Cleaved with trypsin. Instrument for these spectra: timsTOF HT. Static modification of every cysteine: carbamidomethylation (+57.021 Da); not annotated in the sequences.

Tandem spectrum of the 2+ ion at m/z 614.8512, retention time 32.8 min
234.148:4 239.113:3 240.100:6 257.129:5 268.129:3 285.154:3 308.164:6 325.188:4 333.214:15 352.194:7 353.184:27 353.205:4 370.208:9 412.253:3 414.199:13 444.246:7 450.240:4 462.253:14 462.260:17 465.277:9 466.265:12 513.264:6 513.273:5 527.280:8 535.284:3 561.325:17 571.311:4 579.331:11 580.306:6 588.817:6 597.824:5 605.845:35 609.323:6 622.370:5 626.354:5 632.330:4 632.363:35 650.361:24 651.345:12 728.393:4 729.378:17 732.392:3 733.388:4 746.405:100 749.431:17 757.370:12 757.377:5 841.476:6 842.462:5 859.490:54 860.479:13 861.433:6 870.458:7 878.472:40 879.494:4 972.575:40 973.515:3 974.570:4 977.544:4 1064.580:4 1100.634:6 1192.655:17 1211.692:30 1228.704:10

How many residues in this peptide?
The peptide has 11 residues.

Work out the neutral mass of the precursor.
Evaluating 2 × (m/z − 1.00728) gives 1227.688 Da.

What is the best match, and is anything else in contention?
* QQLINAVEVSK, 99%

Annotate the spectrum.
{"y2": 234.15, "b2-H2O": 239.11, "b2-NH3": 240.10, "internal NAV": 285.15, "y3": 333.21, "b3-NH3": 353.18, "b3": 370.21, "internal NAVE": 414.20, "y4-H2O": 444.25, "y4": 462.25, "b4-NH3": 466.27, "y5": 561.33, "b5-H2O": 579.33, "b5-NH3": 580.31, "precursor-H2O^2+": 605.85, "y6": 632.36, "b6-H2O": 650.36, "b6-NH3": 651.35, "y7-H2O": 728.39, "y7-NH3": 729.38, "y7": 746.41, "b7-H2O": 749.43, "y8-H2O": 841.48, "y8-NH3": 842.46, "y8": 859.49, "b8-H2O": 878.47, "y9": 972.58, "b9-H2O": 977.54, "b10-H2O": 1064.58, "y10": 1100.63}

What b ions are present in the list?
b3.

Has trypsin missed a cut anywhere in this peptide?
No missed cleavages.

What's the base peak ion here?
The peak at m/z 746.405 is assigned to y7, which represents the last 7 residues (NAVEVSK), charge 1+.